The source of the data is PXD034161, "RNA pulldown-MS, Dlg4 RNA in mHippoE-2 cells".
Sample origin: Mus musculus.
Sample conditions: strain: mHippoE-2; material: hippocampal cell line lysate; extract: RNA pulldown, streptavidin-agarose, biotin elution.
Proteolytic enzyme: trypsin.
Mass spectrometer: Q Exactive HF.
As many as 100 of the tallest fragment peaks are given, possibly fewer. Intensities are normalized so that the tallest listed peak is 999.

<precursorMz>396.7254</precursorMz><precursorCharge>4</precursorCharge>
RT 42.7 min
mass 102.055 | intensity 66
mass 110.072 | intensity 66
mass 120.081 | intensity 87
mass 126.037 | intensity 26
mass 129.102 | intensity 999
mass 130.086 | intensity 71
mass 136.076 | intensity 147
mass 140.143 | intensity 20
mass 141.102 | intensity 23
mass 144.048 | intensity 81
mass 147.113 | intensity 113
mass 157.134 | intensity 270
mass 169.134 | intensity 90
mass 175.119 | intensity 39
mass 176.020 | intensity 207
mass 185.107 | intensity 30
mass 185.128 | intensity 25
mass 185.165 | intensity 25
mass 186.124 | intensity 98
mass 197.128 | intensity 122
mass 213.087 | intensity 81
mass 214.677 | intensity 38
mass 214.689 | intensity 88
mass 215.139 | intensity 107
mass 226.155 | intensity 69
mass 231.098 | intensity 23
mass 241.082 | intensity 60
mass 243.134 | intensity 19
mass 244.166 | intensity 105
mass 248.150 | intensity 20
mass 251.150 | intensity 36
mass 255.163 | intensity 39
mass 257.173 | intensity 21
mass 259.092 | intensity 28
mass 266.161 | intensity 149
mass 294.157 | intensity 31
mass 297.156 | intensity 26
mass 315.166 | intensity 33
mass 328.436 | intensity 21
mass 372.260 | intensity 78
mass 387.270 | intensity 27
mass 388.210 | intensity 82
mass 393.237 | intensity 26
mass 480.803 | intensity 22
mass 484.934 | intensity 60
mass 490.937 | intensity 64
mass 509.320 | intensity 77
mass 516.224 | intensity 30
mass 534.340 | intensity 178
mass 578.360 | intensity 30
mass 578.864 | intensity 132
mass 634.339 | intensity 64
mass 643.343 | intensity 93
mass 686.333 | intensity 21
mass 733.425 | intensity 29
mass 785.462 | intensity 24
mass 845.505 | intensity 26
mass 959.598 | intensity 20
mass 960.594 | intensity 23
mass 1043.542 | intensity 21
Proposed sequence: LGKEIEEYIHKPK
Probability: 0.99
Modified residues: none; Monoisotopic mass: 1582.8719 Da; Error: +0.4 ppm; Intensity explained: 47%; Precursor neutral mass: 1582.872 Da
Peak assignments: 102.055 (imm(E)), 110.072 (imm(H)), 129.102 (y1-H2O), 130.086 (y1-NH3), 136.076 (imm(Y)), 141.102 (b3-H2O++), 147.113 (y1), 226.155 (y2-H2O), 244.166 (y2), 255.163 (y4++), 297.156 (GKE-H2O internal), 315.166 (GKE internal), 372.260 (y3), 393.237 (y6++), 490.937 (y12+++), 509.320 (y4), 634.339 (y10-H2O++), 643.343 (y10++), 785.462 (y6), 1043.542 (y8)